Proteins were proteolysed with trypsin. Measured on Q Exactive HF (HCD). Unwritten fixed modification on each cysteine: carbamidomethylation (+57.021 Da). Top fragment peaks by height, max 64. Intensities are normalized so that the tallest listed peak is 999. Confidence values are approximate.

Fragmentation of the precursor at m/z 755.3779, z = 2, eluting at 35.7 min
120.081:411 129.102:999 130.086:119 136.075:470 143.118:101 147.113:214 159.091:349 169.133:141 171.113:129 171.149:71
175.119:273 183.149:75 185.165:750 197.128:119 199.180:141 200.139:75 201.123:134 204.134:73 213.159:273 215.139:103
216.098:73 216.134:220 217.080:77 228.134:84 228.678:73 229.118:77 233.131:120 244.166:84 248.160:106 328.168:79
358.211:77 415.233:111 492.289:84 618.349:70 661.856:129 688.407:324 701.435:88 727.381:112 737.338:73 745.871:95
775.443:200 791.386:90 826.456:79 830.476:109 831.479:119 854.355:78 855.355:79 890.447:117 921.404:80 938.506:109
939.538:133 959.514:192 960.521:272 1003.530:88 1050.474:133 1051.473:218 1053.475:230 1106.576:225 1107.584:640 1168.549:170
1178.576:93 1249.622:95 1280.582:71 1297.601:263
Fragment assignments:
y1 +K	147.113
y2 +T	248.160
y4 +MI	492.289
y6 +PV	688.407
y7 +S	775.443
y8 +Y	938.506
y10 +DD	1168.549
y11 +E	1297.601
b2 +LV	213.159
y1-H2O	129.102
y1-NH3	130.086
y11-NH3	1280.582
a2	185.165
int(PVM)	328.168
immonium Y	136.075
Call: LVEDDYSPVMITK
Match confidence: very strong, 99%
Modifications: none
Formula: C67H108N14O23S
Intensity explained: 38%
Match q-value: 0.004
Measured neutral mass: 1508.741 Da